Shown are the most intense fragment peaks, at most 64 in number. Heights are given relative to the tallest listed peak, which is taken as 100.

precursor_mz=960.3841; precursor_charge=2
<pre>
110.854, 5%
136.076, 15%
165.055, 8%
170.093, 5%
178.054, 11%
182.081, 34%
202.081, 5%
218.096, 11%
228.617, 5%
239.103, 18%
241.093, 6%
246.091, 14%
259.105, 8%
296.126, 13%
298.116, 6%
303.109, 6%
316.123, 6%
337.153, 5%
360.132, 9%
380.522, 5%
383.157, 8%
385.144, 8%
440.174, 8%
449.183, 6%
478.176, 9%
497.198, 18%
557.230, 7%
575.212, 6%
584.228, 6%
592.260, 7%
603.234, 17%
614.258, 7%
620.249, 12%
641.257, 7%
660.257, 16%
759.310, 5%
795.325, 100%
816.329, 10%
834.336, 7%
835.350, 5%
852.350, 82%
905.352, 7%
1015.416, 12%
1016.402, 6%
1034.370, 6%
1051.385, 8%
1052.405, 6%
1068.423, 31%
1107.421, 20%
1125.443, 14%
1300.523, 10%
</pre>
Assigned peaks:
  182.081 y1+
  239.103 y2+
  296.126 y3+
  383.157 y4+
  440.174 y5+
  497.198 y6+
  584.228 y7+
  641.257 y8+
  795.325 y10+
  852.350 y11+
  1015.416 y12+
  1300.523 y16+
  246.091 b2+
  303.109 b3+
  360.132 b4+
  620.249 b6+
  905.352 b10+
  1068.423 b11+
  1125.443 b12+
  834.336 y11-H2O+
  660.257 b7-NH3+
  1051.385 b11-NH3+
  1107.421 b12-H2O+
  218.096 a2+
  592.260 a6+
  202.081 internal GGS
  259.105 internal GGSG
  136.076 immonium Y
Interpretation: NMGGPYGGGNYGPGGSGGSGGY
Certainty: confident
PTMs: none; Bond coverage: 15 of 21; Protein: Heterogeneous nuclear ribonucleoproteins A2/B1 (HNRNPA2B1, P22626); Protein positions: 326-347; Protein's organism: Homo sapiens; Measured neutral mass: 1918.754 Da; Peptide ends: one end was not made by the enzyme

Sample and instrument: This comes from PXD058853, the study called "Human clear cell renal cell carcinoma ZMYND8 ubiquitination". The origin of the sample is Homo sapiens. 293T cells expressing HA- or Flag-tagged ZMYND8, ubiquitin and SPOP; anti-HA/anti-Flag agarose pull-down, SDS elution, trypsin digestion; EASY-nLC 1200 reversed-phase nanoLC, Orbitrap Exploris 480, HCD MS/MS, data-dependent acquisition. Experimental condition: strain: HEK293T; material: cell lysate immunoprecipitate; genotype: overexpression of tagged ZMYND8, ubiquitin and SPOP. For digestion, trypsin was used. Note that fragments of known charge are reported as if singly charged.